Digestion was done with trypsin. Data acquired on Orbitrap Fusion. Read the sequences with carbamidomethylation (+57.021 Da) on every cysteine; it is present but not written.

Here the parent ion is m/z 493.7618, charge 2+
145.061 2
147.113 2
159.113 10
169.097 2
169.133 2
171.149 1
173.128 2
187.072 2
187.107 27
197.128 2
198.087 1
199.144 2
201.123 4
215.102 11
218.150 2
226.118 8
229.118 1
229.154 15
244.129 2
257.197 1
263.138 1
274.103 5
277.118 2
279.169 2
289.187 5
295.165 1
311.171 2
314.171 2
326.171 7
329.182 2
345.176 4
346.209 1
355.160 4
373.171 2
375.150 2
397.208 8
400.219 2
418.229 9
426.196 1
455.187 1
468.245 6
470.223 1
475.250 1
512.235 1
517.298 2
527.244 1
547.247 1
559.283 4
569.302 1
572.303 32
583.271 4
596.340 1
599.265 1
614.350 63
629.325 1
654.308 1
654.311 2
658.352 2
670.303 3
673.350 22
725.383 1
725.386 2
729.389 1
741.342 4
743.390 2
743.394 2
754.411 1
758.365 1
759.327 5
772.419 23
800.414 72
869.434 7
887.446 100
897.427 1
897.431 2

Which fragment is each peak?
int SG at 145.061 | y1 at 147.113 | a2 at 159.113 | b2-H2O at 169.097 | int PV-CO at 169.133 | int GE at 187.072 | b2 at 187.107 | int PV at 197.128 | y2-NH3 at 201.123 | y2 at 218.150 | b3-H2O at 226.118 | int VE at 229.118 | b3 at 244.129 | int SGE at 274.103 | y3 at 289.187 | int EPV at 326.171 | a4 at 345.176 | b4-H2O at 355.160 | b4 at 373.171 | int PVEA at 397.208 | y4-H2O at 400.219 | y4 at 418.229 | int PVEAA at 468.245 | b5 at 470.223 | y5 at 517.298 | y6-H2O at 596.340 | y6 at 614.350 | y7-H2O at 725.383 | y7 at 743.394 | y8 at 800.414 | y9-H2O at 869.434 | y9 at 887.446

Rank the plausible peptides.
VSGEPVEAAK [very high]

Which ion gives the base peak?
mz=887.446; ion=y9; description=the last 9 residues (SGEPVEAAK), charge 1+